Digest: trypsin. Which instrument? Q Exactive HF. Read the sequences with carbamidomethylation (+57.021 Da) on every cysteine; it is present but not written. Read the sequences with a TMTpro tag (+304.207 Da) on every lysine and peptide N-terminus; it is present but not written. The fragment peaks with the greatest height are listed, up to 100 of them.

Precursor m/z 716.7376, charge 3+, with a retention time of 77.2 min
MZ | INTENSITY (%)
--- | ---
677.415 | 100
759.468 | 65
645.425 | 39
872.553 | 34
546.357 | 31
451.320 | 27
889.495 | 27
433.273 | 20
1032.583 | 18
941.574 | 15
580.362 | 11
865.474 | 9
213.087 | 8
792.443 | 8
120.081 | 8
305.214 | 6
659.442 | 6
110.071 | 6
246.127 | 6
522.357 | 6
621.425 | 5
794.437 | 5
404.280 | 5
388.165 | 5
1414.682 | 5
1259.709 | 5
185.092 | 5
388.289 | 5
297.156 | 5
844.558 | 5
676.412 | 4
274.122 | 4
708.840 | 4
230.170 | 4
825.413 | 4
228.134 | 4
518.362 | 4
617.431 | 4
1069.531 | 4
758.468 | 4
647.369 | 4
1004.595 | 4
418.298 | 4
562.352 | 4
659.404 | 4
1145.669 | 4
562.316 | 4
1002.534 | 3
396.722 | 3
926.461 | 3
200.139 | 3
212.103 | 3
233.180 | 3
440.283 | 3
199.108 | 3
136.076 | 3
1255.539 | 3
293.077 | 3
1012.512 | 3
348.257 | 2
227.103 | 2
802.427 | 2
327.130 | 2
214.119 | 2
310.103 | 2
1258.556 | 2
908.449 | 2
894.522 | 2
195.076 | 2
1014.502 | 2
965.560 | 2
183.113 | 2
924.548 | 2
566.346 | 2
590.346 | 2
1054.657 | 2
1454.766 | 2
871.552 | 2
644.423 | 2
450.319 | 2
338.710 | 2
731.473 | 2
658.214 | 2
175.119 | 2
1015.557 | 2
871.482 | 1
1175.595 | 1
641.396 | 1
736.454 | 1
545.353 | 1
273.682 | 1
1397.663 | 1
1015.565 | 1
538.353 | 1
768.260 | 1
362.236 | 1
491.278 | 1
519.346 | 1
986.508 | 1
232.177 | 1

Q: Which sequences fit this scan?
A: QLVNICINPDPEK
Posterior probability: 0.99

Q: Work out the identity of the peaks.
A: {"451.320": "y(1)+", "580.362": "y(2)+", "677.415": "y(3)+", "792.443": "y(4)+", "396.722": "y(4)++", "889.495": "y(5)+", "433.273": "b(1)+", "546.357": "b(2)+", "645.425": "b(3)+", "759.468": "b(4)+", "872.553": "b(5)+", "1032.583": "b(6)+", "1145.669": "b(7)+", "1259.709": "b(8)+", "562.352": "y(2)-H2O+", "659.404": "y(3)-H2O+", "871.482": "y(5)-H2O+", "986.508": "y(6)-NH3+", "1015.557": "b(6)-NH3+", "1454.766": "b(10)-NH3+", "518.362": "a(2)+", "617.431": "a(3)+", "731.473": "a(4)+", "844.558": "a(5)+", "1004.595": "a(6)+", "185.092": "int. PD-CO", "199.108": "int. PE-CO", "200.139": "int. NI-CO", "212.103": "int. NP", "213.087": "int. PD", "214.119": "int. VN", "227.103": "int. PE", "228.134": "int. NI", "246.127": "int. IC-CO", "274.122": "int. IC", "327.130": "int. NPD", "388.165": "int. NIC", "305.214": "whole tag"}

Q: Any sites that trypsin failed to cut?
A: No site was missed.

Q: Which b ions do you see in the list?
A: b1, b2, b3, b4, b5, b6, b7 and b8.

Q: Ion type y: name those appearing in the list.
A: y1, y2, y3, y4 and y5.

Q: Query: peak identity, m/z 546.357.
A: The ion b(2)+ gives the peak at m/z 546.357; it corresponds to the first 2 residues (QL), charge 1+.